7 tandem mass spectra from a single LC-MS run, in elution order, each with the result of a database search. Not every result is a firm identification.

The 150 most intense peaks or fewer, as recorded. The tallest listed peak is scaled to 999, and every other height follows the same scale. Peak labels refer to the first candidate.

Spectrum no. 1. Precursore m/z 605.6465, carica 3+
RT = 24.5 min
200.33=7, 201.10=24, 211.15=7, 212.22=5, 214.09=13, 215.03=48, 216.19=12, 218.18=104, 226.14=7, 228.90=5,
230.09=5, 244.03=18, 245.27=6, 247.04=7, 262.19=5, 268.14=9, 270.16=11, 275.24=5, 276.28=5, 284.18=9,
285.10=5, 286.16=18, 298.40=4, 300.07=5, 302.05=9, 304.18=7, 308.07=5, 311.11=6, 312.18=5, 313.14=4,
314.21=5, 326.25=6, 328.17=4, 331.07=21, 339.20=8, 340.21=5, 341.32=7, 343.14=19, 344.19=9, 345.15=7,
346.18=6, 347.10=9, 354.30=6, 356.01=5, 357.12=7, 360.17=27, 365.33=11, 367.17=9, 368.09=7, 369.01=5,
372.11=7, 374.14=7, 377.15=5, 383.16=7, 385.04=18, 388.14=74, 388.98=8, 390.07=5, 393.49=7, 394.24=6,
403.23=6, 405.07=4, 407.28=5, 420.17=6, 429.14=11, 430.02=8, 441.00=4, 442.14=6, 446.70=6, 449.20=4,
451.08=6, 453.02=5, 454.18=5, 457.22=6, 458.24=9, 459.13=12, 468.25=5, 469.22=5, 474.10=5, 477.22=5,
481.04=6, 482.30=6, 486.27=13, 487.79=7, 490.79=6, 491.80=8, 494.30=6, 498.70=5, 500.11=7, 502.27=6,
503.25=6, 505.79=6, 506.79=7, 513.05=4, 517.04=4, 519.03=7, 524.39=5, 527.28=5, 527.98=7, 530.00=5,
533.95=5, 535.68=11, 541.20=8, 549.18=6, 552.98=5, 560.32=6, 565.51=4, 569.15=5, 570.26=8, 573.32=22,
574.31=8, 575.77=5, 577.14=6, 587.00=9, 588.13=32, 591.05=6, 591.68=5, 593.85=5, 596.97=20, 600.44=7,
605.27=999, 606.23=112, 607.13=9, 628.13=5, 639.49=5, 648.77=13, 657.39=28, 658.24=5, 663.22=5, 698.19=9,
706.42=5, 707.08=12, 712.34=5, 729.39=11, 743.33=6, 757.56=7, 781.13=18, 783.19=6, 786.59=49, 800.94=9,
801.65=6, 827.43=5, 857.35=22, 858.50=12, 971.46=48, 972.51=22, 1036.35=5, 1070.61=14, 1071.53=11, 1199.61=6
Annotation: no ion series assigned
ID: no confident match
Observed mass: 1813.918 Da

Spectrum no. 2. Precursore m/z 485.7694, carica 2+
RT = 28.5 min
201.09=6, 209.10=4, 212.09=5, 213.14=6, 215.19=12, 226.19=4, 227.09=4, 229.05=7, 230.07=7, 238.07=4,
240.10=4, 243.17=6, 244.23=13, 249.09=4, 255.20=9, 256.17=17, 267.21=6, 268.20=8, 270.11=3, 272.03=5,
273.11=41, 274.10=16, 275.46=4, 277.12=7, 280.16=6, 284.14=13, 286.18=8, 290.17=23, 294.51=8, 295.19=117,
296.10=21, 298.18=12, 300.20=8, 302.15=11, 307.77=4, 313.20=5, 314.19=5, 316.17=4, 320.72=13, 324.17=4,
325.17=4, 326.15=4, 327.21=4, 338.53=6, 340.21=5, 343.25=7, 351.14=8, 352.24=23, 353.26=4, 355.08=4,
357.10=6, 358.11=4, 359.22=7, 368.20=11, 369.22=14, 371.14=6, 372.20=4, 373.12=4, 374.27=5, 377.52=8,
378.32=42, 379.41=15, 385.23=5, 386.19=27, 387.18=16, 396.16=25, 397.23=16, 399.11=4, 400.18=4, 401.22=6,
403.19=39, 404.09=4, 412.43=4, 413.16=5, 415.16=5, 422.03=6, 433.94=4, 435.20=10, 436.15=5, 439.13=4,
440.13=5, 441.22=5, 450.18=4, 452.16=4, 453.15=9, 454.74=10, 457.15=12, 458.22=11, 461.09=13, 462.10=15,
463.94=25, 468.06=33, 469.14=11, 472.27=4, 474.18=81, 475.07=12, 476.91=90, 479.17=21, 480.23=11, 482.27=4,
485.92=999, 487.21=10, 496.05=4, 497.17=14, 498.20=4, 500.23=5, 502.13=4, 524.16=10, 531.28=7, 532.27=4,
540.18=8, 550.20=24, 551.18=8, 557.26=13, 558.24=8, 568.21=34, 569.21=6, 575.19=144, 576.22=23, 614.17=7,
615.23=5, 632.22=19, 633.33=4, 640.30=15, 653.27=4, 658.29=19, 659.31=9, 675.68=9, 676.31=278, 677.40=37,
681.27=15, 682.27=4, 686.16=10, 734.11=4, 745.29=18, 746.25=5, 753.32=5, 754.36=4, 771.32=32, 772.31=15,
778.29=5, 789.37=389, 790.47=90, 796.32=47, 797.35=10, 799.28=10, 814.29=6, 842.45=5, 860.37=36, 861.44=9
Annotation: no ion series assigned
ID: no reliable match
Observed mass: 969.524 Da

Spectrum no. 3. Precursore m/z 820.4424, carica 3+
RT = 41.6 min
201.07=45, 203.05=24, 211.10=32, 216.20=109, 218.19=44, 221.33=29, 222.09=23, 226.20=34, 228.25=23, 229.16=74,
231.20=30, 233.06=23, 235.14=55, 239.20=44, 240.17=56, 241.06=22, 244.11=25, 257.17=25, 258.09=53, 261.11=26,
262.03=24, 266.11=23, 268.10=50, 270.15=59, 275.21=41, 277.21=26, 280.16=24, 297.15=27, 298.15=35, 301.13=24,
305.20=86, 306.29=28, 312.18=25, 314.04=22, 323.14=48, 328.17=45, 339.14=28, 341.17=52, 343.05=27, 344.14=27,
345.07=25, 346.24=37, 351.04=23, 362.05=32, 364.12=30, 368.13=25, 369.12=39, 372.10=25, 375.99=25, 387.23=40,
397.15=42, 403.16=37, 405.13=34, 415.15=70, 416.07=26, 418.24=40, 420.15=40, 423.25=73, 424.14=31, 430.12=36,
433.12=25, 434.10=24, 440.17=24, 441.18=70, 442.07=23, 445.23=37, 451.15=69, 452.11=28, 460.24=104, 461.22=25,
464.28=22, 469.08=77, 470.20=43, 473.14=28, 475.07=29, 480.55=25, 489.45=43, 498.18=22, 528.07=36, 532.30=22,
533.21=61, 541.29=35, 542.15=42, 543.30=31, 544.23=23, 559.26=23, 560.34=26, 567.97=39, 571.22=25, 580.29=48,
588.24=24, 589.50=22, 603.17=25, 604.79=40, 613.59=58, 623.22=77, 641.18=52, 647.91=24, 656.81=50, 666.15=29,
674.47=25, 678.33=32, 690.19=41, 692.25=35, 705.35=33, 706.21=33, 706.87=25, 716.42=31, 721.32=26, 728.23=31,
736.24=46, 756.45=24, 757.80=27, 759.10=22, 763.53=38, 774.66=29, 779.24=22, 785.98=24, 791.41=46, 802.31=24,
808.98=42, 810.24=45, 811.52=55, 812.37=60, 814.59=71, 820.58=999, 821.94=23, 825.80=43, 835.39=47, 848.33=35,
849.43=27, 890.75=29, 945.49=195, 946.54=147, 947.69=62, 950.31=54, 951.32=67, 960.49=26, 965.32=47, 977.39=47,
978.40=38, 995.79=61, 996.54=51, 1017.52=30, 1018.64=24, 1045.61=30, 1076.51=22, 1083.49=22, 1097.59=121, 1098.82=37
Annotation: 218.19 (y2 +AK), 305.20 (y3 +S), 418.24 (y4 +L), 678.33 (y6 +FI), 791.41 (y7 +I), 848.33 (y8 +G), 945.49 (y9 +P), 995.79 (y20²⁺), 469.08 (b4), 977.39 (b10), 1076.51 (b11 +V), 589.50 (b12²⁺ +T), 451.15 (b4-H2O), 203.05 (a2), 452.11 (b4-H2O M+1), 946.54 (y9 M+1), 978.40 (b10 M+1)
ID: ETTHPATAPAVTAQHPGIFILSAK picked at isotope +1
Certainty: 95%
Observed mass: 2458.305 Da (M+1 peak)

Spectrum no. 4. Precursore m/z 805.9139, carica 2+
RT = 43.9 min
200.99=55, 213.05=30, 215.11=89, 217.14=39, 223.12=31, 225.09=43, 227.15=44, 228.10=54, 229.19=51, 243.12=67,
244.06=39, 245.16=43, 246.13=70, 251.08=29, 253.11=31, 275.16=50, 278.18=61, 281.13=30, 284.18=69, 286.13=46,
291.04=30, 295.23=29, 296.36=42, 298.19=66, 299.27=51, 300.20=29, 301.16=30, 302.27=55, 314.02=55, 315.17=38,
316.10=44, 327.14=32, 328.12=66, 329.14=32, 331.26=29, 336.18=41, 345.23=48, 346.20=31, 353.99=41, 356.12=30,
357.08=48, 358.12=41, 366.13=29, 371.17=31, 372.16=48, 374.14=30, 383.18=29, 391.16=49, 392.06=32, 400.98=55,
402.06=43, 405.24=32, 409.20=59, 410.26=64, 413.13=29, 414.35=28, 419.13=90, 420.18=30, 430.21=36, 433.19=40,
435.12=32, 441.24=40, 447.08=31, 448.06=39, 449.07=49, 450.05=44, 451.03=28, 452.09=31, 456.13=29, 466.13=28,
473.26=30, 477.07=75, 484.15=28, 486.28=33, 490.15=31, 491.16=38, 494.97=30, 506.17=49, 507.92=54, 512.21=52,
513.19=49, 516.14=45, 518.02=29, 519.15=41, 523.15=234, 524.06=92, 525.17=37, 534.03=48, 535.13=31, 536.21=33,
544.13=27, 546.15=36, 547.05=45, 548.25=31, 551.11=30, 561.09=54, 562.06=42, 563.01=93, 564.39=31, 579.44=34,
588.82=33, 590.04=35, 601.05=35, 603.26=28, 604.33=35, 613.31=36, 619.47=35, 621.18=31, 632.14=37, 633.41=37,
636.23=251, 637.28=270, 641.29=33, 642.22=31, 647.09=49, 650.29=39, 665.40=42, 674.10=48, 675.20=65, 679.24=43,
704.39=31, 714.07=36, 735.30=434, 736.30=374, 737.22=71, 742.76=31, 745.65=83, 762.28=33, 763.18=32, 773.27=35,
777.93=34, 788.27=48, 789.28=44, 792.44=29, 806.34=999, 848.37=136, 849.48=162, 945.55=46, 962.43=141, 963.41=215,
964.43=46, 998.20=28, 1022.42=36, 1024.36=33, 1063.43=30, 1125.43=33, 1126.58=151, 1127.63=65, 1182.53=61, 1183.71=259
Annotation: 246.13 (y2 +AR), 409.20 (y3 +Y), 523.15 (y4 +N), 636.23 (y5 +I), 735.30 (y6 +V), 848.37 (y7 +I), 962.43 (y8 +N), 1125.43 (y9 +Y), 1182.53 (y10 +G), 314.02 (b3 +LAE), 391.16 (y3-H2O), 506.17 (y4-NH3), 632.14 (b6-NH3), 286.13 (a3), 621.18 (a6), 524.06 (y4 M+1)
ID: LAEN[Deamidated]GYNIVINYAR
Certainty: 35%
Could also be: LAENGYNIVIN[Deamidated]YAR (prob. 30%); LAENGYN[Deamidated]IVINYAR (prob. 25%)
Observed mass: 1609.813 Da

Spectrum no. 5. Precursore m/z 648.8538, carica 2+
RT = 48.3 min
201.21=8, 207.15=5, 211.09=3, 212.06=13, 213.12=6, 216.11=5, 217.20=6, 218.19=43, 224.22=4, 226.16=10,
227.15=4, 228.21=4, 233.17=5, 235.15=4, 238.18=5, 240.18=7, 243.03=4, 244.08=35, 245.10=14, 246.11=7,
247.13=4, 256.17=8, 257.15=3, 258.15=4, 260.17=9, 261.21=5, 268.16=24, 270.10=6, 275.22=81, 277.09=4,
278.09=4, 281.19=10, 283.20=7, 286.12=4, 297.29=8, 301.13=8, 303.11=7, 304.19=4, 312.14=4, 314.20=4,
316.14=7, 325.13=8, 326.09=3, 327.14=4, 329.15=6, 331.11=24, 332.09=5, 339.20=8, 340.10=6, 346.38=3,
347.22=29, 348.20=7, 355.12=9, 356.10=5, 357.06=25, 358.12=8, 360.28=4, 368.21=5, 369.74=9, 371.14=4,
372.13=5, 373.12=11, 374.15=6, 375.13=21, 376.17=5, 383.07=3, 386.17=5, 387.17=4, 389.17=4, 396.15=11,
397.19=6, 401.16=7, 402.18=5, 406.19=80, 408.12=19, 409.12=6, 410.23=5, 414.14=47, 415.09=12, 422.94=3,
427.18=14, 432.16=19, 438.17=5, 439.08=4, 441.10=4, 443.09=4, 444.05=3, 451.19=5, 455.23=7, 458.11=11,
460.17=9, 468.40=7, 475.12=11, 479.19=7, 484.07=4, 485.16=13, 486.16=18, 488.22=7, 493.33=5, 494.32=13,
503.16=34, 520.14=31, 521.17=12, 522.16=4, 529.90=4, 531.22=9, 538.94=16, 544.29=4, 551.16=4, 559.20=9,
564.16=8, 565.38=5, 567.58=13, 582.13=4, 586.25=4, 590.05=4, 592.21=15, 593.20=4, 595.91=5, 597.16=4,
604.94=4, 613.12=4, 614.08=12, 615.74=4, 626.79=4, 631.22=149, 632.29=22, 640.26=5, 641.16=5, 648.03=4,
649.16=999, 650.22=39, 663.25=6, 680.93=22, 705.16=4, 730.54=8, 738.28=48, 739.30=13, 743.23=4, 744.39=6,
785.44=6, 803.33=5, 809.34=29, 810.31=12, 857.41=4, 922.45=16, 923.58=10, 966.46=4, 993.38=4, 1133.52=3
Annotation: 218.19 (y2 +AK), 331.11 (y3 +L), 494.32 (y4 +Y), 738.28 (y6 +PF), 809.34 (y7 +A), 922.45 (y8 +L), 538.94 (y10²⁺ +T[Dehydrated]A), 567.58 (y11²⁺ +G), 375.13 (b4), 488.22 (b5 +L), 559.20 (b6 +A), 803.33 (b8 +PF), 966.46 (b9 +Y), 286.12 (b3-H2O), 357.06 (b4-H2O), 460.17 (a5), 358.12 (b4-H2O M+1), 376.17 (b4 M+1), 739.30 (y6 M+1), 810.31 (y7 M+1), 923.58 (y8 M+1)
ID: YGT[Dehydrated]ALAPFYLAK
Certainty: 85%
Could also be: other (prob. 15%)
Observed mass: 1295.693 Da

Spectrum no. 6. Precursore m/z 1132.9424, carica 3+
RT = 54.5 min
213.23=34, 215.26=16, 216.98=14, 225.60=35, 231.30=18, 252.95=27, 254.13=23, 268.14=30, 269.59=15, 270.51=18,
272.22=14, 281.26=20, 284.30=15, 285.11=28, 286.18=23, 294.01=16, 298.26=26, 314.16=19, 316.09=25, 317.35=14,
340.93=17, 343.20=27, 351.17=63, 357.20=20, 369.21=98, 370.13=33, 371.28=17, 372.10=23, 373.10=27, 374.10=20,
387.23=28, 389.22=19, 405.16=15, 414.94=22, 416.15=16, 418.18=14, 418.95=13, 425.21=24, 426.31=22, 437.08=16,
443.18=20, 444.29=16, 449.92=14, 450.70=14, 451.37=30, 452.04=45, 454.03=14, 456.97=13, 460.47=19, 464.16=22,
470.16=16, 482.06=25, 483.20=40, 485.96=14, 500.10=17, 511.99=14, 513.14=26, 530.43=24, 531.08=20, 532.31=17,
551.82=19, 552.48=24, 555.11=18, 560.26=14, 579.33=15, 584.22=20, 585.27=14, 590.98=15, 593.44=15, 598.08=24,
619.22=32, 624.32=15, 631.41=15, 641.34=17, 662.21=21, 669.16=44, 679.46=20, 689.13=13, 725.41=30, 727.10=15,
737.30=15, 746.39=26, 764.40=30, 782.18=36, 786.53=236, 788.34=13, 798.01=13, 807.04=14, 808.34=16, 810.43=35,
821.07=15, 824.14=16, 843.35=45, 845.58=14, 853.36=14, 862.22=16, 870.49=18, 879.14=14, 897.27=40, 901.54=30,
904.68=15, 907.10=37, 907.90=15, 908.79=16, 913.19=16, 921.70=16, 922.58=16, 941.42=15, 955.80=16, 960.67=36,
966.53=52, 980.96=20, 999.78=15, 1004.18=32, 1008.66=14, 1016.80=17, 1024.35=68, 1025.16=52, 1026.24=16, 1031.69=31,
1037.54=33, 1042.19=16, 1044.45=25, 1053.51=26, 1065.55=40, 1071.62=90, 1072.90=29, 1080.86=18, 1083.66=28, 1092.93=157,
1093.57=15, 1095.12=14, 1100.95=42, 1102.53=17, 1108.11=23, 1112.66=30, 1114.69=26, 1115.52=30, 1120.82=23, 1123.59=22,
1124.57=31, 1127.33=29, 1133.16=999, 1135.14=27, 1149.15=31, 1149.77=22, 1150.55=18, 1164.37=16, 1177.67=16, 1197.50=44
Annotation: 631.41 (y5), 901.54 (y7 +RN), 552.48 (y9²⁺ +SD), 786.53 (y13²⁺), 907.10 (y15²⁺ +KL), 1024.35 (y17²⁺ +SF), 1092.93 (y18²⁺ +H), 1149.15 (y19²⁺ +I), 1071.62 (y28³⁺), 268.14 (b3-H2O), 725.41 (b8-H2O), 369.21 (b4-H2O or y3-H2O)
ID: AITTLGGELENIHSFKLPIEESDRNIMVIR picked at isotope +1
Certainty: 95%
Observed mass: 3395.805 Da (M+1 peak)

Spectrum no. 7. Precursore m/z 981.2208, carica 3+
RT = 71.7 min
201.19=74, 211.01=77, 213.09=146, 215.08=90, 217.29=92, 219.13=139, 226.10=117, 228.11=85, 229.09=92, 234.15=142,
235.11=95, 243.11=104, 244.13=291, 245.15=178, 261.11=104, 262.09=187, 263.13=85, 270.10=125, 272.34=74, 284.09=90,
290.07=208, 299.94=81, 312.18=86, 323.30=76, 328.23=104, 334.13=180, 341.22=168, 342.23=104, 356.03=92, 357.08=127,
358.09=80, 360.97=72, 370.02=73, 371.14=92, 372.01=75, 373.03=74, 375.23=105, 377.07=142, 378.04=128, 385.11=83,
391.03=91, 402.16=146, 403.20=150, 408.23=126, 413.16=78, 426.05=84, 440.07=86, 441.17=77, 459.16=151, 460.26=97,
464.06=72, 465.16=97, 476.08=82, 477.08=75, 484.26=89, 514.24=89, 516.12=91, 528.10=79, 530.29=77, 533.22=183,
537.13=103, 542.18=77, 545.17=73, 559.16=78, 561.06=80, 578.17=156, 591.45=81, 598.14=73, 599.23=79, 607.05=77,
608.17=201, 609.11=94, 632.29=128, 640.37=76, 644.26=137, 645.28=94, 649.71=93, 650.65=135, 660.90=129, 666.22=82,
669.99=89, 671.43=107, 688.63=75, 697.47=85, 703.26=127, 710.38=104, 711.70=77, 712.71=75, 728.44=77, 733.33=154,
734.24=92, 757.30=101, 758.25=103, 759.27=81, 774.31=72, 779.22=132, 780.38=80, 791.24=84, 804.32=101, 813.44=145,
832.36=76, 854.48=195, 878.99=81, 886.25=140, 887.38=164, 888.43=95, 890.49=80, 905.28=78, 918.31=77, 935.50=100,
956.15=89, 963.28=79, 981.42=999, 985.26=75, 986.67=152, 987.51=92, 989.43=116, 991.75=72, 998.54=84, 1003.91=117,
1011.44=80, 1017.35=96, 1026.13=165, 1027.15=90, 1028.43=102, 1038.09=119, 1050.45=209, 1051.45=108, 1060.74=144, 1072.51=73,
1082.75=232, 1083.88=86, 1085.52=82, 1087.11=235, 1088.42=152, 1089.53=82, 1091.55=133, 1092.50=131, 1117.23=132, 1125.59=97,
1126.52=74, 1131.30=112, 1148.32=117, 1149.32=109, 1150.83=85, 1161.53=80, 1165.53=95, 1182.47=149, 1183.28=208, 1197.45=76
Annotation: 244.13 (y2 +PK), 375.23 (y3 +M), 533.22 (y5 +TG), 733.33 (y7 +SL), 832.36 (y8 +V), 1161.53 (y11 +SEL), 688.63 (y13²⁺ +TL), 1026.13 (y19²⁺), 219.13 (b2 +SM), 290.07 (b3 +A), 403.20 (b4 +L), 998.54 (b18²⁺), 1148.32 (b21²⁺ +LVS), 226.10 (y2-H2O), 385.11 (b4-H2O), 262.09 (a3), 734.24 (y7 M+1)
ID: SMALLNLFLHKPSLTLSELVSLTGMPK picked at isotope +1
Certainty: 60%
Could also be: other (prob. 40%)
Observed mass: 2940.641 Da (M+1 peak)

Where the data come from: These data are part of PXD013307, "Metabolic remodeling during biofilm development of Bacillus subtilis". The analysed material came from Bacillus subtilis subsp. subtilis NCIB 3610 = ATCC 6051 = DSM 10. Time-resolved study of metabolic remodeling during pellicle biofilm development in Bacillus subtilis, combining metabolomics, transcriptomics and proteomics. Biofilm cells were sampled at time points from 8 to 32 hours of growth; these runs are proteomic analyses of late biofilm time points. Recorded for this sample: strain: NCIB 3610; material: pellicle biofilm cells; time: 28 h. The digesting enzyme was trypsin. Fragment ions were generated by HCD. Fragment masses are of low resolution, good to about 0.5 m/z.